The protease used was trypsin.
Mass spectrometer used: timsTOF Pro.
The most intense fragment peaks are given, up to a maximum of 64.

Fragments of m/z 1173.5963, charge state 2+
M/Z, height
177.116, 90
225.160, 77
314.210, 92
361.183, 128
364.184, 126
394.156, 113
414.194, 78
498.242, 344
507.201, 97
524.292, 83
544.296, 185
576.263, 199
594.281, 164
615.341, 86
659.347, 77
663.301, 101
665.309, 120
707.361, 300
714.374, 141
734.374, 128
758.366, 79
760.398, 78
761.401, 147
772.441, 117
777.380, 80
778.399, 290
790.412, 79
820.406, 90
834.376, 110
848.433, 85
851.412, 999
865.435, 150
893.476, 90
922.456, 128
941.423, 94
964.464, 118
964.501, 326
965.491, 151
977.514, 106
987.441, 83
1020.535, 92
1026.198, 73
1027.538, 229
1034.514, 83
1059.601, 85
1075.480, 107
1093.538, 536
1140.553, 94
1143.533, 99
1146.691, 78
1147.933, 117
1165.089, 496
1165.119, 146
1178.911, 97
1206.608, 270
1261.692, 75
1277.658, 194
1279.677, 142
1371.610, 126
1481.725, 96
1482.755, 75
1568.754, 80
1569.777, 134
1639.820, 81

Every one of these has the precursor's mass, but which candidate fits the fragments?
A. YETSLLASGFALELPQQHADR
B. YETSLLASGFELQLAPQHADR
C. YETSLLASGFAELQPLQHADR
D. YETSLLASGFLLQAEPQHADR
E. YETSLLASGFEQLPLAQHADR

Choose A, YETSLLASGFALELPQQHADR. How many b and y ions match? 19 for A, 14 for B, 17 for C, 14 for D and 14 for E.

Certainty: 99%
Annotation:
m/z 314.210: internal-SLL
m/z 361.183: y3
m/z 394.156: b3
m/z 498.242: y4
m/z 576.263: b5-H2O
m/z 594.281: b5
m/z 707.361: b6
m/z 760.398: b7-H2O
m/z 778.399: b7
m/z 820.406: y15 2+
m/z 834.376: y7-NH3
m/z 851.412: y7
m/z 865.435: b8
m/z 922.456: b9
m/z 964.501: y8
m/z 1027.538: y19 2+
m/z 1093.538: y9
m/z 1140.553: b11
m/z 1165.089: prec-NH3 2+
m/z 1206.608: y10
m/z 1277.658: y11
m/z 1481.725: y13
m/z 1568.754: y14
m/z 1639.820: y15